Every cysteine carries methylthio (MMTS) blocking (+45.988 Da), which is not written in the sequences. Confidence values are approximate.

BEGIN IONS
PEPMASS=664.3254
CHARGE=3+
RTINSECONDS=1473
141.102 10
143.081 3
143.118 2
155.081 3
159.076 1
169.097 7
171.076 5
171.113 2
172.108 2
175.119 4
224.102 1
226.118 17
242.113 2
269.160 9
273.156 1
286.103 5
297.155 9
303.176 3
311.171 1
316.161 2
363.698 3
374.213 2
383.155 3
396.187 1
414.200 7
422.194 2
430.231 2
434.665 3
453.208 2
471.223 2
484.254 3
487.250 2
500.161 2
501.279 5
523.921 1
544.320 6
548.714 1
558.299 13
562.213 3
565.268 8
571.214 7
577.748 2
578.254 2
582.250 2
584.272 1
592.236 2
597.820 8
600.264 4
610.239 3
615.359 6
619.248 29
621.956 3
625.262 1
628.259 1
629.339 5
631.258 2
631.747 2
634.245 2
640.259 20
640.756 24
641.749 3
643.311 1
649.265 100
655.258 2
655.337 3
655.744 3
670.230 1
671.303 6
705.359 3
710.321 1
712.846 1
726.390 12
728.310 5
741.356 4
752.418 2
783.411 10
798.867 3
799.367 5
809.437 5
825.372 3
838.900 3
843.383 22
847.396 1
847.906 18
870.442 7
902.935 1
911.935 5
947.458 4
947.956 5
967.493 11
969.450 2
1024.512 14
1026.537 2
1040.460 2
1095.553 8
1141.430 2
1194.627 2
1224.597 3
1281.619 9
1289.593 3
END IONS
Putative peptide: PAGAPGDKGESGPSGPAGPTGAR 99%
Mods: none; Elemental formula: C82H131N27O31; Calculated mass: 1989.9504 Da; Precursor error: +2.0 ppm; Explained intensity: 31%; Bonds covered: 14 of 22; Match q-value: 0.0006; Protein: Collagen alpha-1(I) chain (COL1A1, P02452); Protein positions: 774-796; Organism: Homo sapiens; Observed mass: 1989.954 Da; Order not shown by the fragments: P5-S11, P19-T20, G21-A22
Annotated peaks:
y_19++	847.906
b_3	226.118
y_12	1024.512
y_6	558.299
y_8	726.390
y_11	967.493
y_9	783.411
a_2	141.102
b_4	297.155
a_4	269.160
y_10	870.442
b_2	169.097
y_22++ M+1	947.956
y_21++	911.935
y_5	501.279
y_7	629.339
y_1	175.119
y_22++	947.458
y_11++	484.254
y_8++	363.698
y_19-H2O++	838.900
y_3	303.176
internal SGP	242.113
internal SGP-H2O	224.102
y_21-H2O++	902.935

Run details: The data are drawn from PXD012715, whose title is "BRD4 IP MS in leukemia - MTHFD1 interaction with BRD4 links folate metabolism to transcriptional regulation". The sample derives from Homo sapiens. Sample details: material: nuclear extract of leukemia cells; treatment: IgG control pull-down; extract: BRD4 immunopurification, on-bead digest. The peptides come from proteins digested with trypsin. Fragment spectra were generated by HCD and measured on Q Exactive.